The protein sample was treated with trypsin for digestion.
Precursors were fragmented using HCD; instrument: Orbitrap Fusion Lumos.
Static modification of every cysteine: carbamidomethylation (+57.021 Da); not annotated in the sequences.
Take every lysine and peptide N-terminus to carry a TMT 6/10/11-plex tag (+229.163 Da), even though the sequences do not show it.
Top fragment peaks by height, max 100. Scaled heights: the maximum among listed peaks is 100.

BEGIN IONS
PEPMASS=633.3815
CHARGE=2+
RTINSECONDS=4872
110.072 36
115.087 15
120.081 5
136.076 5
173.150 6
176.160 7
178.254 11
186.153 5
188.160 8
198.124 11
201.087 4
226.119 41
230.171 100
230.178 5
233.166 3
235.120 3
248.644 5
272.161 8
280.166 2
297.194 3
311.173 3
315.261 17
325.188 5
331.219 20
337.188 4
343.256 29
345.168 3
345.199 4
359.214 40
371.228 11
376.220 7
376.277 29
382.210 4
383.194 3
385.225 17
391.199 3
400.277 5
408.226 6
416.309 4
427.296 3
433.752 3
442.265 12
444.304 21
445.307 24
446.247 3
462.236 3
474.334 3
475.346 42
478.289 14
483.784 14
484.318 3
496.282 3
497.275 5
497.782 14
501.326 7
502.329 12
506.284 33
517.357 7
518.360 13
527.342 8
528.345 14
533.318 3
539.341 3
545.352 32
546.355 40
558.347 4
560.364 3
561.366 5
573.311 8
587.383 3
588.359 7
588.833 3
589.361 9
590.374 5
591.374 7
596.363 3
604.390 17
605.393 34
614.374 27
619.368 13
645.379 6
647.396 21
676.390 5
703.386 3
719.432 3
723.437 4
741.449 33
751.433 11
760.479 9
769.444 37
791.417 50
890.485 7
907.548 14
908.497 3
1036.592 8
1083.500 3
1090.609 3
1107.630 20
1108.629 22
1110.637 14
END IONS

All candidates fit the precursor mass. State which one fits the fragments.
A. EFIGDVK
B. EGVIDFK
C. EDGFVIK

Final answer: A, EFIGDVK. Ion types: b and y; matched: 12 for A, 4 for B and 4 for C.

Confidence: 99%
Fragment matches: 120.081 immonium F, 230.171 whole tag, 331.219 a1, 359.214 b1, 376.277 y1, 475.346 y2, 478.289 a2, 506.284 b2, 590.374 y3, 591.374 a3, 619.368 b3, 647.396 y4, 676.390 b4, 760.479 y5, 791.417 b5, 890.485 b6, 907.548 y6